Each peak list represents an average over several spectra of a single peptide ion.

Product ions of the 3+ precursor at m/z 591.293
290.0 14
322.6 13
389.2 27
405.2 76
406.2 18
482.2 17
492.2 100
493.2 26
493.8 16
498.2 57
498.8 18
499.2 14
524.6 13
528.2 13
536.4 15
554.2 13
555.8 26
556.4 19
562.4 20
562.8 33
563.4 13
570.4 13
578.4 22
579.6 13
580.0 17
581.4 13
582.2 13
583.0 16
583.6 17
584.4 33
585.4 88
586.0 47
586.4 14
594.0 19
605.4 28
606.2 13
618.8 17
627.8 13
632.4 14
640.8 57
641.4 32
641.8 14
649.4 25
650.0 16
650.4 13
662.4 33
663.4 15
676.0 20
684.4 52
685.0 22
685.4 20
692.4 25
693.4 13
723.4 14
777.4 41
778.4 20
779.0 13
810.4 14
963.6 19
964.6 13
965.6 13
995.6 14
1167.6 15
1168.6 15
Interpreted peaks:
* 389.2 = b3
* 405.2 = y3
* 406.2 = y3 isotope
* 482.2 = b8++
* 492.2 = y4
* 493.2 = y4 isotope
* 498.2 = y9++
* 536.4 = b4
* 555.8 = b9++
* 562.4 = y10++
* 584.4 = b10++
* 585.4 = parent-H2O+++
* 605.4 = y5
* 618.8 = y11++
* 640.8 = b11++
* 649.4 = b5
* 662.4 = y6
* 663.4 = y6 isotope
* 684.4 = b12++
* 692.4 = y12++
* 777.4 = b6
* 778.4 = b6 isotope
* 963.6 = b8
* 964.6 = b8 isotope
* 995.6 = y9
* 1167.6 = b10
Top hit: IFQFLQGEFGLSDDR
How sure: firm
Molecular formula: C81H118N20O25
Calculated monoisotopic mass: 1770.8577 Da
Backbone bonds with an ion: 9 of 14

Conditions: The sample analysed here came from Danio rerio. Fragmentation | CID. Expect fragment mass errors of up to 0.5 m/z.